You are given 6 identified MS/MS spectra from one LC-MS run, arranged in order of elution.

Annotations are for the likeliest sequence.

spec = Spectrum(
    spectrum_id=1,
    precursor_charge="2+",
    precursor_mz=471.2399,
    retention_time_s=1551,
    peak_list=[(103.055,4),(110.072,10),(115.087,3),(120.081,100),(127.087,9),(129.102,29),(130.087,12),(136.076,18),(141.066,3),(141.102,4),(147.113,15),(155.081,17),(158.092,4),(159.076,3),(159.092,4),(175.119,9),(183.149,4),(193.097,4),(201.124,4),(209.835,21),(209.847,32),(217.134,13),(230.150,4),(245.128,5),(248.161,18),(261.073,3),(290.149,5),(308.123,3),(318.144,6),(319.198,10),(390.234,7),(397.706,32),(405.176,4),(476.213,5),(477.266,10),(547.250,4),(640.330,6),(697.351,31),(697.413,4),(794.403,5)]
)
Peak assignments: [(120.081, "Imm-F"), (127.087, "internal-PG-CO"), (129.102, "y1-H2O"), (130.087, "y1-NH3"), (136.076, "Imm-Y"), (141.066, "internal-SA-H2O"), (147.113, "y1"), (155.081, "internal-PG"), (159.076, "internal-SA"), (217.134, "a2"), (230.150, "y2-H2O"), (245.128, "b2"), (248.161, "y2"), (308.123, "internal-GYS"), (318.144, "internal-PGY"), (319.198, "y3"), (390.234, "y4"), (397.706, "y8++"), (405.176, "internal-PGYS"), (476.213, "internal-PGYSA"), (477.266, "y5"), (547.250, "internal-PGYSAA"), (640.330, "y6"), (697.351, "y7"), (794.403, "y8")]
Possible peptides:
* FPGYSAATK	very high, 99%
Theoretical neutral mass: 940.4654 Da
Order not fixed by the main ion series: none

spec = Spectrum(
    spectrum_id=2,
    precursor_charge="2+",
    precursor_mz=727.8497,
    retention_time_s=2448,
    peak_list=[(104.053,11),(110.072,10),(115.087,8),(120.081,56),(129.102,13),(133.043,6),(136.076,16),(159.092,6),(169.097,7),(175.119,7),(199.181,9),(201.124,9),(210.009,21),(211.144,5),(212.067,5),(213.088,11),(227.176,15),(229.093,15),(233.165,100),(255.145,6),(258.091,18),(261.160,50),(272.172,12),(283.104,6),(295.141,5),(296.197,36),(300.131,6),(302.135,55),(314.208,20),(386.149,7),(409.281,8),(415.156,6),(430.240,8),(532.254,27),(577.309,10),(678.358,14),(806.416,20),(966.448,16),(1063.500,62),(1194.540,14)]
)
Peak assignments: [(104.053, "Imm-M"), (120.081, "Imm-F"), (133.043, "Imm-C(cam)"), (169.097, "internal-AP"), (175.119, "y1"), (233.165, "a2"), (255.145, "y2-NH3"), (258.091, "internal-PC[Carbamidomethyl]"), (261.160, "b2"), (272.172, "y2"), (386.149, "internal-PC[Carbamidomethyl]Q"), (430.240, "y4"), (532.254, "y9++"), (577.309, "y5"), (678.358, "y6"), (806.416, "y7"), (966.448, "y8"), (1063.500, "y9"), (1194.540, "y10")]
Possible peptides:
* FIMPC[Carbamidomethyl]QTFSAPR	very high, 99%
Theoretical neutral mass: 1453.6846 Da
Order not fixed by the main ion series: F1-I2, S9-A10

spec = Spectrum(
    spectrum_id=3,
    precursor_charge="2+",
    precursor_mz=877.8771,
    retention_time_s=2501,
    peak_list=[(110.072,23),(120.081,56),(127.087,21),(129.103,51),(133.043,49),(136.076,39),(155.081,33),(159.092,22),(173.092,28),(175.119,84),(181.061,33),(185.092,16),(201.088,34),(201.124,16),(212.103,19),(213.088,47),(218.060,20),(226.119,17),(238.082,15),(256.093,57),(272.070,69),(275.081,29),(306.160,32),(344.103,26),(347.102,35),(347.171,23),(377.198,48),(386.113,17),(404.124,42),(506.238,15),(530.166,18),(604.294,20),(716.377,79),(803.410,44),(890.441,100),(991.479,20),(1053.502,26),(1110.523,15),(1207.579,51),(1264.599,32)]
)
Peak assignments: [(127.087, "internal-GP-CO"), (133.043, "Imm-C(cam)"), (136.076, "Imm-Y"), (155.081, "internal-GP"), (173.092, "internal-EA-CO"), (175.119, "y1"), (185.092, "internal-SP"), (201.088, "internal-EA"), (212.103, "internal-GPG"), (218.060, "internal-C[Carbamidomethyl]G"), (272.070, "b2-H2O"), (275.081, "internal-C[Carbamidomethyl]GG"), (306.160, "y2"), (347.102, "b3"), (377.198, "y3"), (386.113, "b4-H2O"), (404.124, "b4"), (506.238, "y4"), (530.166, "b6-H2O"), (604.294, "y11++"), (716.377, "y6"), (803.410, "y7"), (890.441, "y8"), (1053.502, "y9"), (1110.523, "y10"), (1207.579, "y11"), (1264.599, "y12")]
Possible peptides:
* [Acetyl]-SC[Carbamidomethyl]GGSGPGYSSPLEAMR	very high, 99%
Theoretical neutral mass: 1753.7400 Da
Order not fixed by the main ion series: S1-G3, P12-L13

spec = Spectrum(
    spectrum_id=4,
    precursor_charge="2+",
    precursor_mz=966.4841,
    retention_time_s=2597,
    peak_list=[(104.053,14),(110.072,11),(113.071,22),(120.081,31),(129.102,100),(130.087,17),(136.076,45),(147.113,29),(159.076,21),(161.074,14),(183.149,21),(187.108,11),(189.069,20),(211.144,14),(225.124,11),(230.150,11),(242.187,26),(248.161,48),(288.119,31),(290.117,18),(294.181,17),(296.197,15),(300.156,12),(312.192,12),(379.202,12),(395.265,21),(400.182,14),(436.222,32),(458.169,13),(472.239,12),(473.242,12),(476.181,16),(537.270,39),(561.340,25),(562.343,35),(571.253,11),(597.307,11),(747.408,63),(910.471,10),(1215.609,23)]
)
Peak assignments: [(104.053, "Imm-M"), (120.081, "Imm-F"), (129.102, "y1-H2O"), (130.087, "y1-NH3"), (136.076, "Imm-Y"), (147.113, "y1"), (159.076, "internal-TG"), (161.074, "a2"), (183.149, "internal-PL-CO"), (189.069, "b2"), (211.144, "internal-PL"), (230.150, "y2-H2O"), (242.187, "internal-LK"), (248.161, "y2"), (288.119, "internal-TGE"), (290.117, "b3"), (294.181, "internal-PLT-H2O"), (300.156, "internal-GEL"), (312.192, "internal-PLT"), (379.202, "y3"), (436.222, "y4"), (458.169, "b5-H2O"), (476.181, "b5"), (537.270, "y5"), (571.253, "b6-H2O"), (747.408, "y7"), (910.471, "y8"), (1215.609, "y11")]
Possible peptides:
* GMTGELKGTFYPLTGMTK	very high, 99%
Theoretical neutral mass: 1930.9533 Da
Order not fixed by the main ion series: G1-M2, G4-E5, L6-K7, G8-F10, P12-L13

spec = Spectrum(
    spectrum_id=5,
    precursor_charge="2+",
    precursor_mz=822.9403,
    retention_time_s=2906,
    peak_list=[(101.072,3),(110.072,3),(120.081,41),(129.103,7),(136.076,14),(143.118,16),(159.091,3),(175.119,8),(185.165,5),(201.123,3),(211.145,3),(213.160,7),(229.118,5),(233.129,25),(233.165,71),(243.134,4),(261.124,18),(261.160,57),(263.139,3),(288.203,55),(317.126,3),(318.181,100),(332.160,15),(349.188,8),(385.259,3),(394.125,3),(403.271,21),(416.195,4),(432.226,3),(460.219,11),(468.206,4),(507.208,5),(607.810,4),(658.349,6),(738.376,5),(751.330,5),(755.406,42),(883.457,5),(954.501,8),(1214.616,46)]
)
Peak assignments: [(101.072, "Imm-Q"), (120.081, "Imm-F"), (136.076, "Imm-Y"), (175.119, "y1"), (201.123, "internal-DL-CO"), (211.145, "internal-IP"), (229.118, "internal-DL"), (233.129, "internal-PY-CO"), (233.165, "a2"), (261.124, "internal-PY"), (261.160, "b2"), (288.203, "y2"), (318.181, "b3"), (332.160, "internal-PYA"), (460.219, "internal-PYAQ"), (468.206, "internal-PPTGD"), (607.810, "y11++"), (658.349, "y6"), (738.376, "y7-NH3"), (755.406, "y7"), (883.457, "y8"), (954.501, "y9"), (1214.616, "y11")]
Possible peptides:
* FLGIPYAQPPTGDLR	very high, 99%
Theoretical neutral mass: 1643.8671 Da
Order not fixed by the main ion series: F1-L2, P5-Y6, P10-D13

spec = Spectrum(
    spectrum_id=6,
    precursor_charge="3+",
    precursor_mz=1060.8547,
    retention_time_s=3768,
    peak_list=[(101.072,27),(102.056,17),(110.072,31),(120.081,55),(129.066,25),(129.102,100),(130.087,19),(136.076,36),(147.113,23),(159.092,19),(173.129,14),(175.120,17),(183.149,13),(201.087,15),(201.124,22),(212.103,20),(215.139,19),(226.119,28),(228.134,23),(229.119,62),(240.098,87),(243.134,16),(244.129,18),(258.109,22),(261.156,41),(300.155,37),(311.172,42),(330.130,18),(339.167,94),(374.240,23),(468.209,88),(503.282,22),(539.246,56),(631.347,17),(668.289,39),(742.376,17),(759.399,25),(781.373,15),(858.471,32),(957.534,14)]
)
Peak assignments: [(101.072, "Imm-Q"), (102.056, "Imm-E"), (129.066, "internal-GA"), (129.102, "y1-H2O"), (130.087, "y1-NH3"), (147.113, "y1"), (173.129, "internal-TV-CO"), (201.087, "internal-EA"), (201.124, "internal-TV"), (212.103, "a2"), (215.139, "internal-EL-CO"), (228.134, "internal-QV"), (229.119, "internal-VE"), (240.098, "b2"), (243.134, "internal-EL"), (244.129, "y2-NH3"), (258.109, "internal-EQ"), (261.156, "y2"), (300.155, "internal-VEA"), (311.172, "a3"), (330.130, "internal-EAE"), (339.167, "b3"), (374.240, "y3"), (468.209, "b4"), (503.282, "y4"), (539.246, "b5"), (631.347, "y5"), (668.289, "b6"), (742.376, "y6-NH3"), (759.399, "y6"), (781.373, "b7"), (858.471, "y7"), (957.534, "y8")]
Possible peptides:
* [Gln->pyro-Glu]-QQVEAELEDVADKLEEQGGATVVQQELNK	very high, 99%
Theoretical neutral mass: 3179.5470 Da
Order not fixed by the main ion series: Q1-Q2, E8-T21

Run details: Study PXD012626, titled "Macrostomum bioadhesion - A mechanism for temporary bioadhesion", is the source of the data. Organism(s): Macrostomum lignano. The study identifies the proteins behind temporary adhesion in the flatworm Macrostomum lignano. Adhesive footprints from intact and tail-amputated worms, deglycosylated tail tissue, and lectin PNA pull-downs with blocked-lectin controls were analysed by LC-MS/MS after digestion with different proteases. Sample details: strain: DV1. The protease used was trypsin. Measured on Q Exactive (HCD).